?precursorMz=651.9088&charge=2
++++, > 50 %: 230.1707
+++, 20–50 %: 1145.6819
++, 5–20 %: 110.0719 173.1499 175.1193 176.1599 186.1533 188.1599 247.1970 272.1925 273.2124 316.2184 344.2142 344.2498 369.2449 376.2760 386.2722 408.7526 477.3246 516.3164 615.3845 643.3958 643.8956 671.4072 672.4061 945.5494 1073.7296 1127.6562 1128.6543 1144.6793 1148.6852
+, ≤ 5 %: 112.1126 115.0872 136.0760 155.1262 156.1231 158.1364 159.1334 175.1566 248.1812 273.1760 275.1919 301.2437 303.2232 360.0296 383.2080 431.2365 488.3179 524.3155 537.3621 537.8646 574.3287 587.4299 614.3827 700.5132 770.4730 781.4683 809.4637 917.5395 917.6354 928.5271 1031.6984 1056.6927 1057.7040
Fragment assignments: {"110.0719": "imm H", "230.1707": "cleaved tag", "376.2760": "y1", "386.2722": "b1", "477.3246": "y2", "516.3164": "b2-NH3", "614.3827": "y3", "615.3845": "b3-NH3", "643.3958": "precursor-NH3++", "643.8956": "precursor-NH3++ iso1", "671.4072": "y4", "672.4061": "b4-NH3", "770.4730": "y5", "809.4637": "b5-NH3", "917.5395": "y6"}
Top candidate: (+229.16)-RFVGHTK(+229.16)
Confidence in the match: 99%
Not ruled out: none
Mods: a TMT 6/10/11-plex tag on the N-terminus and a TMT 6/10/11-plex tag on K7
Precursor error: +4.3 ppm
Backbone bonds with an ion: 6 of 6
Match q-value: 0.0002
Protein: Small ribosomal subunit protein RACK1 (Rack1, P68040)
Taxon: Mus musculus

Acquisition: In terms of species, the sample is from Mus musculus. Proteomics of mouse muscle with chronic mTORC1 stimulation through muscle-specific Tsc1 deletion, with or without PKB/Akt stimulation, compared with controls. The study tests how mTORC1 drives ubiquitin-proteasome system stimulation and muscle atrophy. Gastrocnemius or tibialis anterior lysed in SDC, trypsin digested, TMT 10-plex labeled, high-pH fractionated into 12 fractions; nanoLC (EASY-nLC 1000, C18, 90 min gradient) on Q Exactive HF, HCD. Sample conditions: material: skeletal muscle. Digestion of the proteins employed trypsin. Spectra from Q Exactive HF.